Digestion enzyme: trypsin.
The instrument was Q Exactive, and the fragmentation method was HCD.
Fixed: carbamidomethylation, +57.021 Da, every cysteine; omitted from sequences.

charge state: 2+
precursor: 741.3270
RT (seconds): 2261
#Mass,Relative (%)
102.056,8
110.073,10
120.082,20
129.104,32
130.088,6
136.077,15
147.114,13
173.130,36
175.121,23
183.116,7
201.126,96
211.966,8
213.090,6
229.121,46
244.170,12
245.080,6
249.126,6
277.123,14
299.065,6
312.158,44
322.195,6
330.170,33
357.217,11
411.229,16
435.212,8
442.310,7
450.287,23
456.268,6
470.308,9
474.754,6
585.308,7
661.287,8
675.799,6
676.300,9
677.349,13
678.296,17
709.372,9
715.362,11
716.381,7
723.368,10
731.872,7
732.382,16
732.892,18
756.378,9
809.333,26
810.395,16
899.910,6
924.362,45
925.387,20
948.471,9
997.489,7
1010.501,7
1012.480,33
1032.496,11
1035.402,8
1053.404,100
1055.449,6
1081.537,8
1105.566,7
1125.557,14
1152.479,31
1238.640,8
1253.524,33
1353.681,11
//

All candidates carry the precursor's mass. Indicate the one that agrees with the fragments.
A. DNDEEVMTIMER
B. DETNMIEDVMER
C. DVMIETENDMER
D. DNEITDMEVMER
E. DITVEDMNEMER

E fits best.

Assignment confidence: 99%
Ions assigned: 102.056 = imm(E), 175.121 = y1, 201.126 = a2, 229.121 = b2, 245.080 = ED internal, 312.158 = b3-H2O, 330.170 = b3, 411.229 = b4-H2O, 435.212 = y3, 678.296 = y5, 809.333 = y6, 924.362 = y7, 1035.402 = y8-H2O, 1053.404 = y8, 1152.479 = y9, 1253.524 = y10